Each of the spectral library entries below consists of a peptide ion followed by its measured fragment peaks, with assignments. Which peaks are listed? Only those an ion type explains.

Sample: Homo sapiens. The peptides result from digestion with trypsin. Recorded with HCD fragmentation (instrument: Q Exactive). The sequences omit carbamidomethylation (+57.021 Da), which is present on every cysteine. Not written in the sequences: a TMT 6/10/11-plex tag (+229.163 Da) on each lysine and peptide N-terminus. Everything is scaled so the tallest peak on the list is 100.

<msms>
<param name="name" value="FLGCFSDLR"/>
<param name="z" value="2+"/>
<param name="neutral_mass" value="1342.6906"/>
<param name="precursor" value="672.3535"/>
<mz>288.203 230.170 1056.503 120.081 175.119 377.240 707.376 271.177 490.324 547.345 349.245 854.383 967.467 463.219 158.092</mz>
<intensity>100 88 36 34 32 21 20 16 13 12 11 10 10 10 6</intensity>
<assignment>"y2" "whole tag" "b7" "imm F" "y1" "b1" "b4" "y2-NH3" "b2" "b3" "a1" "y7" "y8" "internal FSDL" "y1-NH3"</assignment>
</msms>
Reliability: 99%

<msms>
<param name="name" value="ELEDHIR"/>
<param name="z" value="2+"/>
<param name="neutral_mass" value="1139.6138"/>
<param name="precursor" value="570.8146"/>
<mz>716.368 425.262 175.119 110.071 427.217 853.426 230.170 359.213 601.341 782.416 561.810 408.236 540.289 331.218 472.298 562.301 825.431 251.150 223.156 288.203 158.092 271.177 253.093 418.212 573.346 835.417 444.303 523.263 669.333 495.220 698.358 112.087 966.515 938.518 483.759</mz>
<intensity>100 85 47 25 24 22 18 18 15 13 11 10 10 9 8 8 7 7 6 6 6 5 4 4 4 4 3 3 3 3 2 2 2 2 2</intensity>
<assignment>"b4" "y3" "y1" "imm H" "b5^2" "b5" "whole tag" "b1" "b3" "y6" "p-H2O^2" "y3-NH3" "y4" "a1" "b2" "p-NH3^2" "a5" "internal HI" "internal HI-CO" "y2" "y1-NH3" "y2-NH3" "internal DH" "b5-H2O^2" "a3" "b5-H2O" "a2" "y4-NH3" "y5" "internal LEDH" "b4-H2O" "imm R-NH3" "b6" "a6" "b6^2"</assignment>
</msms>
Reliability: 99%

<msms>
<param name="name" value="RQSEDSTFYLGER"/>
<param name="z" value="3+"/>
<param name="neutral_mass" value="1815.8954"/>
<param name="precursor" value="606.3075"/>
<mz>423.220 637.332 175.119 136.076 474.268 590.795 972.479 120.081 784.400 517.260 361.184 672.327 508.255 365.707 344.157 885.447 828.407 466.737 158.093 600.303 584.337 581.789 497.305 845.433 1180.581 457.241 713.380 283.144 1087.506 1033.513 1152.586 757.379 102.055 230.171 187.072 1005.517 915.440 311.139 1015.502 1016.489 112.087</mz>
<intensity>100 48 44 38 37 36 34 34 33 29 26 23 17 16 13 13 13 12 11 11 11 11 10 10 10 9 8 8 8 7 7 6 6 6 6 5 5 5 5 5 4</intensity>
<assignment>"b5^2" "y5" "y1" "imm Y" "y4" "b8^2" "y8" "imm F" "y6" "b7^2" "y3" "b9^2" "b7-H2O^2" "b4^2" "y3-NH3" "y7" "b5-NH3" "b6^2" "y1-NH3" "p-H2O^3" "b3-NH3" "b8-H2O^2" "b2-NH3" "b5" "b8" "y4-NH3" "b4-NH3" "internal FY-CO" "y9" "b7" "a8" "b11^2" "imm E" "whole tag" "internal GE" "a7" "b6-NH3" "internal FY" "b7-H2O" "b7-NH3" "imm R-NH3"</assignment>
</msms>
Reliability: 99%

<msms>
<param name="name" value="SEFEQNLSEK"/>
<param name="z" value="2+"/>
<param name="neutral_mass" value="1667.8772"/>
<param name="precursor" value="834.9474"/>
<mz>230.170 446.245 722.357 376.276 964.458 592.351 850.415 593.314 418.250 317.202 694.362 819.478 505.319 705.436 1077.542 565.319 1223.647 947.536 936.463 289.207 825.941 822.420 1076.579 1293.615 1164.574 930.511 1049.548 946.443 802.453 1352.689 1146.565 428.234</mz>
<intensity>100 47 43 42 41 40 28 24 23 22 19 19 18 17 15 13 11 10 10 10 10 10 9 8 8 7 6 5 5 4 4 3</intensity>
<assignment>"whole tag" "b2" "b4" "y1" "b6" "y3" "b5" "b3" "a2" "b1" "a4" "y5" "y2" "y4" "b7" "a3" "y8" "y6" "a6" "a1" "p-H2O^2" "a5" "y7" "b9" "b8" "y6-NH3" "a7" "b6-H2O" "y5-NH3" "y9" "b8-H2O" "b2-H2O"</assignment>
</msms>
Reliability: 99%

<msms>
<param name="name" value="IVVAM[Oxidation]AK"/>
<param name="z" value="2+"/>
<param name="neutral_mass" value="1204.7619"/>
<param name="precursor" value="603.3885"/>
<mz>571.390 230.170 343.255 442.323 315.260 799.525 601.388 700.456 541.392 530.350 513.397 612.429 376.276 447.313 414.328 695.466 863.523 665.386 766.503 764.455 594.346 584.434</mz>
<intensity>100 29 21 19 15 14 13 12 12 10 10 9 8 8 6 4 2 2 2 2 1 1</intensity>
<assignment>"p-CH4SO^2" "whole tag" "b1" "b2" "a1" "y6-CH4SO" "y4-CH4SO" "y5-CH4SO" "b3" "y3-CH4SO" "a3" "b4" "y1" "y2" "a2" "b5-CH4SO" "y6" "y4" "b6-CH4SO" "y5" "y3" "a4"</assignment>
</msms>
Reliability: 99%

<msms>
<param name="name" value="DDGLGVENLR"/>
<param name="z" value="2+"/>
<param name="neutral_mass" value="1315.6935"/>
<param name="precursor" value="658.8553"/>
<mz>175.119 857.485 687.352 230.170 460.225 972.512 1029.510 786.421 915.464 402.246 345.198 271.177 630.330 758.426 517.246 158.092 602.336 288.203 385.220 649.851 244.093 887.467 112.087</mz>
<intensity>100 95 85 85 53 42 40 40 35 30 26 23 23 22 21 20 17 16 15 15 8 8 6</intensity>
<assignment>"y1" "y8" "b5" "whole tag" "b2" "y9" "b8" "b6" "b7" "y3" "b1" "y2-NH3" "b4" "a6" "b3" "y1-NH3" "a4" "y2" "y3-NH3" "p-H2O^2" "internal EN" "a7" "imm R-NH3"</assignment>
</msms>
Reliability: 99%